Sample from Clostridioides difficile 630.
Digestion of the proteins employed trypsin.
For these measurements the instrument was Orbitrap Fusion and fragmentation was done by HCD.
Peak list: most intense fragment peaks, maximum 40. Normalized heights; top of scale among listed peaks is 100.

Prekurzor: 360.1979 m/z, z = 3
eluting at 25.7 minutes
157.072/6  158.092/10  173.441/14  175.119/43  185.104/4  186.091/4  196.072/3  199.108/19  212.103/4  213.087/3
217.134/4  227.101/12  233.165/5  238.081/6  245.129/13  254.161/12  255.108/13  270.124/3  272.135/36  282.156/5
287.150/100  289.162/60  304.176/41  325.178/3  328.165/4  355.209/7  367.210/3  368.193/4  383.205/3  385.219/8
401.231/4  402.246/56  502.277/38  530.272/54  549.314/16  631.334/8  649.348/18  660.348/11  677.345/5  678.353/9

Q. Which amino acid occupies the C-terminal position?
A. R, arginine.

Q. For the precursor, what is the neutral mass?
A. 1077.572 Da, from (m/z − 1.00728) × 3.

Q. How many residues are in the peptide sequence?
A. Its length is 8 residues.

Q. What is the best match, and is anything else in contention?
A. FRPEFLNR
Match probability: 0.99
Alternatives: none

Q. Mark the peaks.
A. y1-NH3 (158.092) | y1 (175.119) | internal PE-CO (199.108) | internal PE (227.101) | internal RP (254.161) | y2-NH3 (272.135) | b2-NH3 (287.150) | y2 (289.162) | b2 (304.176) | internal RPE (383.205) | y3-NH3 (385.219) | b3 (401.231) | y3 (402.246) | a4 (502.277) | b4 (530.272) | y4 (549.314) | a5 (649.348) | y5-H2O (660.348) | b5 (677.345) | y5 (678.353)

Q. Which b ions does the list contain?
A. b2, b3, b4 and b5.

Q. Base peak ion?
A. For m/z 287.150, the assignment is b2-NH3: the first 2 residues (FR), charge 1+ after loss of ammonia.